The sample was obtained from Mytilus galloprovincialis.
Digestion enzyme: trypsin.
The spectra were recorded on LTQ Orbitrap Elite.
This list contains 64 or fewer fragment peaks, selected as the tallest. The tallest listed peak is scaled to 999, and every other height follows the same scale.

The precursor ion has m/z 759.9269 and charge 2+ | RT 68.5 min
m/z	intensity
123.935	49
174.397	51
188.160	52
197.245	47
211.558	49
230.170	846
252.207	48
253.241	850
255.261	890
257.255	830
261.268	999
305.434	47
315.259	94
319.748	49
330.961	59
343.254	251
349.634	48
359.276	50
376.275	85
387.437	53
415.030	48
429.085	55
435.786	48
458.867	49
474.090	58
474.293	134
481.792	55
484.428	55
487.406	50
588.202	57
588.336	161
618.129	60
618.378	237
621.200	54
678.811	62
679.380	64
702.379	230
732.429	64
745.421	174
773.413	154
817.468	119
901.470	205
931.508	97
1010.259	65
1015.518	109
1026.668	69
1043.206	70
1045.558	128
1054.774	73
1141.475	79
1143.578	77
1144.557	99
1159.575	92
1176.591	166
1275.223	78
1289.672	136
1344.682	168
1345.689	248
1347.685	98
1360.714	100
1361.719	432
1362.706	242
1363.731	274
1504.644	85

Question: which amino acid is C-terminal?
K, lysine.

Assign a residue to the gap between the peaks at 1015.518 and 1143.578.
The gap comes to 128.060. The residue that fits is glutamine (Q), residue mass 128.059.

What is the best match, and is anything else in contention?
(tmt)-LMNNAQNQK(tmt), 0.99

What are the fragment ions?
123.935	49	unknown
174.397	51	unknown
188.160	52	unknown
197.245	47	unknown
211.558	49	unknown
230.170	846	cleaved tag
252.207	48	unknown
253.241	850	unknown
255.261	890	unknown
257.255	830	unknown
261.268	999	unknown
305.434	47	unknown
315.259	94	a1
319.748	49	unknown
330.961	59	unknown
343.254	251	b1
349.634	48	unknown
359.276	50	unknown
376.275	85	y1
387.437	53	unknown
415.030	48	unknown
429.085	55	unknown
435.786	48	unknown
458.867	49	unknown
474.090	58	unknown
474.293	134	b2
481.792	55	unknown
484.428	55	unknown
487.406	50	unknown
588.202	57	unknown
588.336	161	b3
618.129	60	unknown
618.378	237	y3
621.200	54	unknown
678.811	62	unknown
679.380	64	unknown
702.379	230	b4
732.429	64	unknown
745.421	174	a5
773.413	154	b5
817.468	119	y5
901.470	205	b6
931.508	97	y6
1010.259	65	unknown
1015.518	109	b7
1026.668	69	unknown
1043.206	70	unknown
1045.558	128	y7
1054.774	73	unknown
1141.475	79	unknown
1143.578	77	b8
1144.557	99	unknown
1159.575	92	y8-17
1176.591	166	y8
1275.223	78	unknown
1289.672	136	unknown
1344.682	168	unknown
1345.689	248	unknown
1347.685	98	unknown
1360.714	100	unknown
1361.719	432	unknown
1362.706	242	unknown
1363.731	274	unknown
1504.644	85	unknown

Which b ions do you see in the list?
b1, b2, b3, b4, b5, b6, b7 and b8.

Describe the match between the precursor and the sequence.
The error is +0.2 ppm relative to the theoretical m/z of 759.9268.

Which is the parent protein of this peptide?
Nuclear protein 1 (MGAL_10B050630, A0A8B6E230), residues 55 to 63.

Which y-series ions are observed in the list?
y1, y3, y5, y6, y7 and y8.